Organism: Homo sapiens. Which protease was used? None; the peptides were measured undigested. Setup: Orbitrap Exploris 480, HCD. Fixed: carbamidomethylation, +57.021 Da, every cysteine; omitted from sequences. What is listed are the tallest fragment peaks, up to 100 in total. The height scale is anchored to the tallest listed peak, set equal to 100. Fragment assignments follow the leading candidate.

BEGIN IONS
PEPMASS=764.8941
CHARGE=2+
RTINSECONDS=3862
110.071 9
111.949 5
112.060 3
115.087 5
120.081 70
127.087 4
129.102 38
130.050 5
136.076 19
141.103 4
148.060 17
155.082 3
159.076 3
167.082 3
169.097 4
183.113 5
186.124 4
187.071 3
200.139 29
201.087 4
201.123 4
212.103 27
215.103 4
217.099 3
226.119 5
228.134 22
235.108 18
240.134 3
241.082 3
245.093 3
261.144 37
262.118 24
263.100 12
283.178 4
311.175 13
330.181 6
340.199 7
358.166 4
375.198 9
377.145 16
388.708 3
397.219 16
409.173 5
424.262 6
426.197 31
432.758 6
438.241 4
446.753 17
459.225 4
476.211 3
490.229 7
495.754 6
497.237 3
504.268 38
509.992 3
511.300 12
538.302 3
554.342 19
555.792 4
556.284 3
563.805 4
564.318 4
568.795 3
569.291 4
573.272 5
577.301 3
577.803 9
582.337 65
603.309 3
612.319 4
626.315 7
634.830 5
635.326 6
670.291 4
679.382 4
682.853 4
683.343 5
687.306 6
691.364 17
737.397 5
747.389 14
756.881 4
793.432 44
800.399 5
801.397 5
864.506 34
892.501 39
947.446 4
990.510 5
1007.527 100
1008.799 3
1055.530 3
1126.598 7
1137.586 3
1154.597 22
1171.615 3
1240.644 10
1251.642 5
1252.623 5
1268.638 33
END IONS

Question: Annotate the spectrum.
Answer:
ion	m/z
y1	148.060
y2	261.144
y8	947.446
b2	155.082
b5	511.300
b6	582.337
b7 2+	340.199
b8	793.432
b8 2+	397.219
b9	892.501
b9 2+	446.753
b10	1007.527
b10 2+	504.268
b11	1154.597
b11 2+	577.803
b12	1268.638
b12 2+	634.830
b13 2+	691.364
y1-H2O	130.050
b8-NH3 2+	388.708
b9-NH3 2+	438.241
b10-NH3 2+	495.754
b11-H2O 2+	568.795
b11-NH3 2+	569.291
b12-NH3 2+	626.315
b13-NH3 2+	682.853
a2	127.087
a6	554.342
a9	864.506
a11	1126.598
a12	1240.644
AP-CO internal	141.103
SA internal	159.076
AP internal	169.097
IS-H2O internal	183.113
NL-CO internal	200.139
IS internal	201.123
PN internal	212.103
VD internal	215.103
NL internal	228.134
FN internal	262.118
DFN internal	377.145
PNVD internal	426.197
NVDF internal	476.211
DFNL internal	490.229
PNVDFN internal	687.306
imm(F)	120.081
b12 2+ 13C	635.326

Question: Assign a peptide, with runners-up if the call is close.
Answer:
1) GPRISAPNVDFNLE [firm, 99%]

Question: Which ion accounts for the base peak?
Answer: At m/z 1007.527: b10, corresponding to the first 10 residues (GPRISAPNVD), charge 1+.

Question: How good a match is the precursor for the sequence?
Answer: The calculated m/z equals 764.8914; accordingly, the error equals +3.6 ppm.

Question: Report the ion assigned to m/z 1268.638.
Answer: The ion at m/z 1268.638 is b12, corresponding to the first 12 residues (GPRISAPNVDFN), charge 1+.

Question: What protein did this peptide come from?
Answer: Neuroblast differentiation-associated protein AHNAK (AHNAK, Q09666), residues 5444 to 5457.